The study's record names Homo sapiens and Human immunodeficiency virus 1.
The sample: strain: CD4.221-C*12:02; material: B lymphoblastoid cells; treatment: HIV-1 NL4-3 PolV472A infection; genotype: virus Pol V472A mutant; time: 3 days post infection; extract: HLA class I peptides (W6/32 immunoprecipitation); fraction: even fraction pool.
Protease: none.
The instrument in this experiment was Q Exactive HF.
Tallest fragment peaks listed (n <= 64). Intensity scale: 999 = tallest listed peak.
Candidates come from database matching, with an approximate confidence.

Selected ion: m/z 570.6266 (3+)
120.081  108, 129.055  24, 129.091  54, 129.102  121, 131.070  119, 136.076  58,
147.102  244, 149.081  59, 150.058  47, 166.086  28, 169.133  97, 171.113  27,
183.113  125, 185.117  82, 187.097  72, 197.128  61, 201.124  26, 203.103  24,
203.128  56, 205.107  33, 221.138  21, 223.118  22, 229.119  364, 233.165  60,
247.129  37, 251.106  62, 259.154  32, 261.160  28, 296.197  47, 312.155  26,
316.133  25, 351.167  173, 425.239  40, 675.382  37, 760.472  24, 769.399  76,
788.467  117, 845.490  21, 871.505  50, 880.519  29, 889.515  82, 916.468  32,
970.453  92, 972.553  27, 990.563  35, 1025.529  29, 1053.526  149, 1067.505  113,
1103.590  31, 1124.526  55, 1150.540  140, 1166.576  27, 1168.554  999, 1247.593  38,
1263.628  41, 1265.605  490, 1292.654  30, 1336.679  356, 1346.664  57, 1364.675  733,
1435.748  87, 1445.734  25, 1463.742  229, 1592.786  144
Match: TPWLRDFHDPVVEV
Estimated confidence: high, 99%
Modified residues: none; Molecular formula: C80H116N20O22; Calculated mass: 1708.8573 Da; Precursor error: +0.4 ppm; Explained intensity: 65%; Bond coverage: 8 of 13; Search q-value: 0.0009; Species: Homo sapiens; Neutral mass: 1708.858 Da; Order taken from the database: T1-D6
Fragment matches:
120.081  108 "immonium F", 129.055  24 "unassigned", 129.091  54 "unassigned", 129.102  121 "unassigned", 131.070  119 "unassigned", 136.076  58 "unassigned",
147.102  244 "unassigned", 149.081  59 "unassigned", 150.058  47 "unassigned", 166.086  28 "unassigned", 169.133  97 "int PV-CO", 171.113  27 "a2",
183.113  125 "unassigned", 185.117  82 "unassigned", 187.097  72 "unassigned", 197.128  61 "int PV", 201.124  26 "unassigned", 203.103  24 "unassigned",
203.128  56 "unassigned", 205.107  33 "unassigned", 221.138  21 "unassigned", 223.118  22 "unassigned", 229.119  364 "y2-H2O", 233.165  60 "unassigned",
247.129  37 "y2", 251.106  62 "unassigned", 259.154  32 "unassigned", 261.160  28 "unassigned", 296.197  47 "int PVV", 312.155  26 "int DPV",
316.133  25 "unassigned", 351.167  173 "unassigned", 425.239  40 "int PVVE", 675.382  37 "unassigned", 760.472  24 "unassigned", 769.399  76 "b6",
788.467  117 "unassigned", 845.490  21 "unassigned", 871.505  50 "unassigned", 880.519  29 "unassigned", 889.515  82 "unassigned", 916.468  32 "b7",
970.453  92 "unassigned", 972.553  27 "unassigned", 990.563  35 "unassigned", 1025.529  29 "a8", 1053.526  149 "b8", 1067.505  113 "unassigned",
1103.590  31 "unassigned", 1124.526  55 "unassigned", 1150.540  140 "b9-H2O", 1166.576  27 "unassigned", 1168.554  999 "b9", 1247.593  38 "b10-H2O",
1263.628  41 "unassigned", 1265.605  490 "b10", 1292.654  30 "unassigned", 1336.679  356 "a11", 1346.664  57 "b11-H2O", 1364.675  733 "b11",
1435.748  87 "a12", 1445.734  25 "b12-H2O", 1463.742  229 "b12", 1592.786  144 "b13"